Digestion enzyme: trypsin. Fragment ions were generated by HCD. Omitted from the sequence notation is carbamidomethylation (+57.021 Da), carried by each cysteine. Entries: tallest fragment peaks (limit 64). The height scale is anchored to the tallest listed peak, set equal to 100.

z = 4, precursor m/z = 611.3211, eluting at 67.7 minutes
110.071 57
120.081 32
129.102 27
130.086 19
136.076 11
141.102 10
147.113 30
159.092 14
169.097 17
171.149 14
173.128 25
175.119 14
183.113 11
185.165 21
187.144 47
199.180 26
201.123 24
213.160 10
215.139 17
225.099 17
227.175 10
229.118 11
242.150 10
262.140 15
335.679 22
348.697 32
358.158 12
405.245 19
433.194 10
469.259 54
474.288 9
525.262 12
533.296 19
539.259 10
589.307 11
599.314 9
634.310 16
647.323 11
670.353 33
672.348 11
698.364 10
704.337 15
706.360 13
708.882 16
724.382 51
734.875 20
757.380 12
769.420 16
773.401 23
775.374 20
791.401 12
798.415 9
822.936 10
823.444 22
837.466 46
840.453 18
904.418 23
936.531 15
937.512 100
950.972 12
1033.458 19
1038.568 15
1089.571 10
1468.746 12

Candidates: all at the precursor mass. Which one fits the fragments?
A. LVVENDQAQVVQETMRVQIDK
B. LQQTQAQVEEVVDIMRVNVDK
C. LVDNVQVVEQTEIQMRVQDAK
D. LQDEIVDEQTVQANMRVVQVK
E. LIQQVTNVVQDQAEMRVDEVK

Option B, LQQTQAQVEEVVDIMRVNVDK.

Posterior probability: 0.99
Assignments: y1 +K = 147.113, y2 +D = 262.140, y9 = 1089.571, y12^2+ +EVV = 708.882, y13^2+ +E = 773.401, y14^2+ +V = 822.936, b2 +LQ = 242.150, b5 +QTQ = 599.314, b6 +A = 670.353, b7 +Q = 798.415, b13 = 1468.746, y1-18 = 129.102, y1-17 = 130.086
Apparently also in the isolation window: LLSHCLLVTLASHHPADFTPAVHASLDK, 5+, precursor 610.92. Ions: b2 = 227.175, y5 = 533.296, b6 = 724.382, y7 = 769.420, b7 = 837.466, y8 = 840.453, b8 = 936.531, y9 = 937.512